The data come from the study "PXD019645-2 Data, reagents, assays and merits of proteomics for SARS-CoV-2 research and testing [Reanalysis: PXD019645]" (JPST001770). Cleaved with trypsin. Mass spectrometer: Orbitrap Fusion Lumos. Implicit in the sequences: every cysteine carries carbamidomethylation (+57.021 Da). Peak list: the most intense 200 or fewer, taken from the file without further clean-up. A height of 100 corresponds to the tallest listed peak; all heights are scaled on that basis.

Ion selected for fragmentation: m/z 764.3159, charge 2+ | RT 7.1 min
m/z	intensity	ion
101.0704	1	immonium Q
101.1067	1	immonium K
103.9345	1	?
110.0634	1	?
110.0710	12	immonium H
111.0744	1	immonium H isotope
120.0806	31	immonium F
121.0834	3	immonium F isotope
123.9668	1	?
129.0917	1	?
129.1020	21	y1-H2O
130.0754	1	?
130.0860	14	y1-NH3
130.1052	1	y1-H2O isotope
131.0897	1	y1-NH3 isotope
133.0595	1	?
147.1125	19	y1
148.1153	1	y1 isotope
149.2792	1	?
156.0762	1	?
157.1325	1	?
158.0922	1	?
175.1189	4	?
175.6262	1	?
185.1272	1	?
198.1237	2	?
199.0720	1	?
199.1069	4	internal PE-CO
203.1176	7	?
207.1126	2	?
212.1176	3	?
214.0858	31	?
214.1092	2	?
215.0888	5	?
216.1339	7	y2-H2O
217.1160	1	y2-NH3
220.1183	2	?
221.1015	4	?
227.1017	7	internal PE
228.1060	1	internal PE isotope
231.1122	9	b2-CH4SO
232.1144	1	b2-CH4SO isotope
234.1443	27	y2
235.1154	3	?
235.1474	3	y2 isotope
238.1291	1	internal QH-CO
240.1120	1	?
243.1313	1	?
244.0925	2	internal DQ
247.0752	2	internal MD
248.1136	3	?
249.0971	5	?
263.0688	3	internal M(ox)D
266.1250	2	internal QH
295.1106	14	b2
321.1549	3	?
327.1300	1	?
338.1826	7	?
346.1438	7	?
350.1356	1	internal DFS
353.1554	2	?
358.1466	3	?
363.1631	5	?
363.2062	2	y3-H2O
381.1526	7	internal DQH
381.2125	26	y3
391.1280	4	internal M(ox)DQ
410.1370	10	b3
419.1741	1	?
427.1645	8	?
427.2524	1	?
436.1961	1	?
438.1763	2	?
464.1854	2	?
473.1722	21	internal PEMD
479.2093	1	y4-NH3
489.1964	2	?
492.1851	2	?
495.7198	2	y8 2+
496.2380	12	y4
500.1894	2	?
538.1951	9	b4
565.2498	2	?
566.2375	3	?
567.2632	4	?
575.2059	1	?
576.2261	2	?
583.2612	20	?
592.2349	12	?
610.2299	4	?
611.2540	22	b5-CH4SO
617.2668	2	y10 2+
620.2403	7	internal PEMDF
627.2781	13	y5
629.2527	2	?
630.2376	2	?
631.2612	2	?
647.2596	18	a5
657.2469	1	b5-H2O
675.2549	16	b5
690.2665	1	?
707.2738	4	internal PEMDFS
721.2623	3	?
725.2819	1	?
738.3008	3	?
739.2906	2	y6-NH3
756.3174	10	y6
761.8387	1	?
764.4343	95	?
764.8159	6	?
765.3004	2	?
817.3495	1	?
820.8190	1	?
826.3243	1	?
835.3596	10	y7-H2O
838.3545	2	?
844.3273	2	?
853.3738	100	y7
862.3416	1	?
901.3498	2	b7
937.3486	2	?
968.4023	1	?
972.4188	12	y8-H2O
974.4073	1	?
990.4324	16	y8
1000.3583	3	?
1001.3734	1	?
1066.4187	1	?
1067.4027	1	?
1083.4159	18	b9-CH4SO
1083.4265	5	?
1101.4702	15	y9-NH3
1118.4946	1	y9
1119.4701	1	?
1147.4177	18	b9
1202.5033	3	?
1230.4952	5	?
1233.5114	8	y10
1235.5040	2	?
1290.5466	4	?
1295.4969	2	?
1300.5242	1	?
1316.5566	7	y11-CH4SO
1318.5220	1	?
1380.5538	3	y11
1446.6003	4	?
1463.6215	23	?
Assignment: FM(ox)DQHPEMDFSK (prob. 99%)
Formula: C66H94N16O22S2 | Theoretical neutral mass: 1526.6170 Da | Precursor error: +0.2 ppm | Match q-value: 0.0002 | Observed mass: 1526.617 Da | Order taken from the database: none